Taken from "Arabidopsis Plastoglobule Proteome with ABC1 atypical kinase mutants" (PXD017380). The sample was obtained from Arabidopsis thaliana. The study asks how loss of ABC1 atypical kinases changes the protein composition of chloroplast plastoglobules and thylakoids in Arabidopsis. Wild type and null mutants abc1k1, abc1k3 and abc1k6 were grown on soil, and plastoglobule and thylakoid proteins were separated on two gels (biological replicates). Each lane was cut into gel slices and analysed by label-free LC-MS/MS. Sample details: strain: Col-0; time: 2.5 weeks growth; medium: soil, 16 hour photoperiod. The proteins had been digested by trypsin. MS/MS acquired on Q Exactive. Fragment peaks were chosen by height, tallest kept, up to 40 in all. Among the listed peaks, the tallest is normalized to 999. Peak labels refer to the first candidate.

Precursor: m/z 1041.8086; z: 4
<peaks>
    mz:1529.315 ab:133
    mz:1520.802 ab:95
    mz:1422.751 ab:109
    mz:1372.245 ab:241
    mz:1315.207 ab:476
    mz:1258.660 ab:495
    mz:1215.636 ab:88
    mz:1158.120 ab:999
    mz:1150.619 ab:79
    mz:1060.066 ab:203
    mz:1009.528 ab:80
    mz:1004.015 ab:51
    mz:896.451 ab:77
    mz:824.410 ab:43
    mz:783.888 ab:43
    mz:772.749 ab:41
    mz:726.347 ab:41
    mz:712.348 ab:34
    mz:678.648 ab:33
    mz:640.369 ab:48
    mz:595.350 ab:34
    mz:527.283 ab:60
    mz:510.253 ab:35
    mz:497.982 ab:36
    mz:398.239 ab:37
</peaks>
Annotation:
- 398.239: b4
- 510.253: b5-NH3
- 527.283: b5
- 640.369: b6
- 1060.066: y18(2+)
- 1150.619: y9
- 1158.120: y20(2+)
- 1258.660: y22(2+)
- 1315.207: y23(2+)
Peptide: GNILELGPENASQVILSNPVLNEGALEELMKDQYLKPK [60%]
Neutral mass: 4163.205 Da